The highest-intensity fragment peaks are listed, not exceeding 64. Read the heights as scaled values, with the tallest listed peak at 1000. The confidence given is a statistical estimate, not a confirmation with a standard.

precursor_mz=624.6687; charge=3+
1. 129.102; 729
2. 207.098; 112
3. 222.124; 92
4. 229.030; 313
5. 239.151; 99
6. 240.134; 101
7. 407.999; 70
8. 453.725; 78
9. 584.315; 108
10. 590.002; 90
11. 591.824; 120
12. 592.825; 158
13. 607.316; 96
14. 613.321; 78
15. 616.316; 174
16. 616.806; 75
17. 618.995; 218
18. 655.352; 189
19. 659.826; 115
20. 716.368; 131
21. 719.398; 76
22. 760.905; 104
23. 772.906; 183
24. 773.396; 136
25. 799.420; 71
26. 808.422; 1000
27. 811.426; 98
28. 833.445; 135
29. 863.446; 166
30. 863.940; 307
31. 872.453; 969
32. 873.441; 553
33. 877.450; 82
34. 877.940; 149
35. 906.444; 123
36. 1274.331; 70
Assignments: 207.098: y2+ +TS | 659.826: y12++ | 716.368: y13++ +L | 772.906: y14++ +I | 808.422: y15++ +A | 872.453: y16++ +Q | 719.398: b13++ | 833.445: b15++ +VE | 799.420: y15-H2O++ | 863.446: y16-H2O++ | 863.940: y16-NH3++ | 239.151: b2-H2O+ | 240.134: b2-NH3+ | 618.995: parent-NH3+++
Sequence: KQAILAAQRRGEDVETS
ID confidence: probable, 90%
Close rivals: none in contention
Modified residues: none
Molecular formula: C77H134N26O28
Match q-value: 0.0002
Protein's organism: Homo sapiens
Measured neutral mass: 1870.984 Da
Order not shown by the fragments: A6-D13, V14-E15, T16-S17

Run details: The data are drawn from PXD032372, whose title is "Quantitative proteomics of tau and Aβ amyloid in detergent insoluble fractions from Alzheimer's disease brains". Species: Homo sapiens. The sample: material: frontal cortex; clinical group: Alzheimer's disease. Cleaved with Lys-N. The spectra come from Orbitrap Eclipse, and fragmentation was by HCD.